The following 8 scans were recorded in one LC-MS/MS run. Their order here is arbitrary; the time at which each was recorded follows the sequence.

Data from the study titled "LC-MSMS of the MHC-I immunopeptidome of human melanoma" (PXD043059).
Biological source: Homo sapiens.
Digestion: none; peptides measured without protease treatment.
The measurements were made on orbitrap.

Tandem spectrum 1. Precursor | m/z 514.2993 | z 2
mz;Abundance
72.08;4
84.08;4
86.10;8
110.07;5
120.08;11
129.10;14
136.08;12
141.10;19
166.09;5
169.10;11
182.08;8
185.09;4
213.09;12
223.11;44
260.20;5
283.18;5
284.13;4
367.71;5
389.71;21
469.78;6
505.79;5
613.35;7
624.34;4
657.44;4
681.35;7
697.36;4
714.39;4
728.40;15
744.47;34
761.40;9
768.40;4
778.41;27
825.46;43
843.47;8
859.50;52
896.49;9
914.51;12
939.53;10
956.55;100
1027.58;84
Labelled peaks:
260.20 y2+ +KL
657.44 y5+ +QRL
744.47 y6+ +S
859.50 y7+ +D
956.55 y8+ +P
169.10 b2+ +AP
284.13 b3+ +D
768.40 b7+
896.49 b8+ +K
939.53 y8-NH3+
469.78 y8-H2O++
141.10 a2+
505.79 prec-NH3++
1027.58 prec+
185.09 internal PD-CO
213.09 internal PD
697.36 internal PDSQRL
84.08 K-NH3 immonium
86.10 L/I immonium
Ranked matches:
1) APDSQRLKL (99%)
tR = 45.0 min

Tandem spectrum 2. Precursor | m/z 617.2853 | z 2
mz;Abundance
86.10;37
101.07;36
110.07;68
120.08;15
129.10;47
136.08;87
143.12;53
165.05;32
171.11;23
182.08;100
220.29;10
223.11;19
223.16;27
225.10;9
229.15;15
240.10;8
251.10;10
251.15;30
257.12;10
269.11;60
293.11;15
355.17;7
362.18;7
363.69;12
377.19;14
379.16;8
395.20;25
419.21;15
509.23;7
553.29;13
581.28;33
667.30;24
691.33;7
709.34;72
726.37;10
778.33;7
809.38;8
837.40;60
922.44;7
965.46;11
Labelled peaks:
182.08 y1+ +Y
269.11 y2+ +S
171.11 b2+ +AV
395.20 b4+ +SH
581.28 b5+ +W
709.34 b6+ +Q
355.17 b6++
837.40 b7+ +Q
419.21 b7++
965.46 b8+ +Q
251.10 y2-H2O+
379.16 y3-H2O+
377.19 b4-H2O+
691.33 b6-H2O+
143.12 a2+
553.29 a5+
225.10 internal SH
257.12 internal QQ
101.07 Q immonium
110.07 H immonium
136.08 Y immonium
Ranked matches:
1) AVSHWQQQSY (99%)
tR = 44.9 min

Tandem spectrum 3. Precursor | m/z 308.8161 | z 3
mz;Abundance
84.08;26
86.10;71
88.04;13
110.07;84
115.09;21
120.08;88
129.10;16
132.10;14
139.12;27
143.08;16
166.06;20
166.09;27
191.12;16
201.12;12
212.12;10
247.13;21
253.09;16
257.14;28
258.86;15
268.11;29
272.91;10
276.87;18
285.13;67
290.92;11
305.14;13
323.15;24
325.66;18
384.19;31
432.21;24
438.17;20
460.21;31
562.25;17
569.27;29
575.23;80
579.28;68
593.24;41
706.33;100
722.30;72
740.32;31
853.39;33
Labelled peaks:
132.10 y1+ +L
247.13 y2+ +D
384.19 y3+ +H
569.27 y5+ +NA
285.13 y5++
706.33 y6+ +H
853.39 y7+ +F
191.12 a2+
253.09 internal HD
323.15 internal HNA
438.17 internal NAHD
460.21 internal HNAH
86.10 L/I immonium
88.04 D immonium
110.07 H immonium
120.08 F immonium
Ranked matches:
1) AFHNAHDL (99%)
tR = 32.9 min

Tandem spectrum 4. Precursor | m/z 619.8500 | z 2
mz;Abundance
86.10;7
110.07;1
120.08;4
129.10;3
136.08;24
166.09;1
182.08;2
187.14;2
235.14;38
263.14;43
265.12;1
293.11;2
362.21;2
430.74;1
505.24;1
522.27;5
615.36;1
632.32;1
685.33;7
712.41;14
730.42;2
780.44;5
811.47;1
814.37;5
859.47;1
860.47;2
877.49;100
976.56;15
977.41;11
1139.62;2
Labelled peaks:
166.09 y1+ +F
780.44 y7+
877.49 y8+ +P
976.56 y9+ +V
1139.62 y10+ +Y
263.14 b2+ +VY
362.21 b3+ +V
859.47 y8-H2O+
860.47 y8-NH3+
430.74 y8-NH3++
235.14 a2+
120.08 F immonium
136.08 Y immonium
Ranked matches:
1) VYVPSVRGSKF (99%)
tR = 59.7 min

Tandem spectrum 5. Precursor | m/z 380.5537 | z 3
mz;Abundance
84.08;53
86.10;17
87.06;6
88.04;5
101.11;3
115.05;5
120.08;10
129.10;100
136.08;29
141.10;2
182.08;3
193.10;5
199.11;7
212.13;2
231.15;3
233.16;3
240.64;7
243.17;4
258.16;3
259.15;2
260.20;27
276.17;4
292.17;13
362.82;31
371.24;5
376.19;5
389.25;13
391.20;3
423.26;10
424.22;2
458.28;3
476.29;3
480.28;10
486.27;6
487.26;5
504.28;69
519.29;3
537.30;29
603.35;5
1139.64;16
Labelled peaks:
260.20 y2+ +KL
423.26 y3+ +Y
212.13 y3++
480.28 y4+ +G
240.64 y4++
537.30 y5+ +G
276.17 b2+ +KF
389.25 b3+ +I
504.28 b4+ +D
603.35 b5+ +V
243.17 y2-NH3+
258.16 b2-H2O+
259.15 b2-NH3+
371.24 b3-H2O+
486.27 b4-H2O+
487.26 b4-NH3+
101.11 a1+
1139.64 prec+
87.06 internal GG-CO
115.05 internal GG
292.17 internal YK
376.19 internal FID
84.08 K-NH3 immonium
86.10 L/I immonium
88.04 D immonium
120.08 F immonium
136.08 Y immonium
Ranked matches:
1) KFIDVGGYKL (99%)
tR = 74.9 min

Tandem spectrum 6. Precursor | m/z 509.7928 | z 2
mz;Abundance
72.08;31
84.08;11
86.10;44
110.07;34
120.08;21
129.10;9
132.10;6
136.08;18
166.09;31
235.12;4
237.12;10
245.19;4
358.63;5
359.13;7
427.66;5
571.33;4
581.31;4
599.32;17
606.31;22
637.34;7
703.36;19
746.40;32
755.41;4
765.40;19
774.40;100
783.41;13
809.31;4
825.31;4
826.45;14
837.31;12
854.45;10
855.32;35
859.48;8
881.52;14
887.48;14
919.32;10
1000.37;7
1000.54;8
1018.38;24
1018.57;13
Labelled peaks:
132.10 y1+ +L
245.19 y2+ +I
881.52 y8+
235.12 b2+ +HP
606.31 b5+ +RSQ
703.36 b6+ +P
774.40 b7+ +A
887.48 b8+ +I
746.40 a7+
637.34 internal PRSQPA
86.10 L/I immonium
110.07 H immonium
Ranked matches:
1) HPRSQPAIL (99%)
tR = 43.0 min

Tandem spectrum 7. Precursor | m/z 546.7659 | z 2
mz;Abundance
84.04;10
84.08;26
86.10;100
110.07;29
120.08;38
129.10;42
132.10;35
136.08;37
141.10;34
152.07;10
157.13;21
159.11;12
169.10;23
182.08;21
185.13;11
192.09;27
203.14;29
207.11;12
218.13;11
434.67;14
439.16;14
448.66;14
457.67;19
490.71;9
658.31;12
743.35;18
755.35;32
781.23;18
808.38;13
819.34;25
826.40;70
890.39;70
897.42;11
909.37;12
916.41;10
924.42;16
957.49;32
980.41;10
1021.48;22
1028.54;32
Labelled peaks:
132.10 y1+ +L
203.14 y2+ +A
924.42 y8+
1021.48 y9+ +P
169.10 b2+ +AP
743.35 b7+
890.39 b8+ +M[Oxidation]
185.13 y2-H2O+
957.49 y9-CH4SO+
826.40 b8-CH4SO+
897.42 b9-CH4SO+
141.10 a2+
84.04 E-H2O immonium
84.08 K-NH3 immonium
86.10 L/I immonium
Ranked matches:
1) APSKETEM[Oxidation]AL (99%)
tR = 36.3 min

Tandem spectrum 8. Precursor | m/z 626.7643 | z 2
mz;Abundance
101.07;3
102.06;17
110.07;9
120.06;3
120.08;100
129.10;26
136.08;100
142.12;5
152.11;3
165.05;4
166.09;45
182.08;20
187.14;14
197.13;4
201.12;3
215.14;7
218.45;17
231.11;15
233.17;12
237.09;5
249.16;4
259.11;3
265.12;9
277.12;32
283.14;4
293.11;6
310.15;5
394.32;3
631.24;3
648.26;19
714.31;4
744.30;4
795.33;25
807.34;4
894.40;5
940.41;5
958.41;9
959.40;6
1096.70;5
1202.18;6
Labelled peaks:
166.09 y1+ +F
648.26 b5+
795.33 b6+ +F
958.41 b7+ +Y
277.12 y2-H2O+
259.11 b2-NH3+
631.24 b5-NH3+
894.40 b7-CH4SO+
265.12 internal YE-CO
293.11 internal YE
102.06 E immonium
120.08 F immonium
136.08 Y immonium
Ranked matches:
1) KM[Oxidation]ENEFYEF (99%)
tR = 72.7 min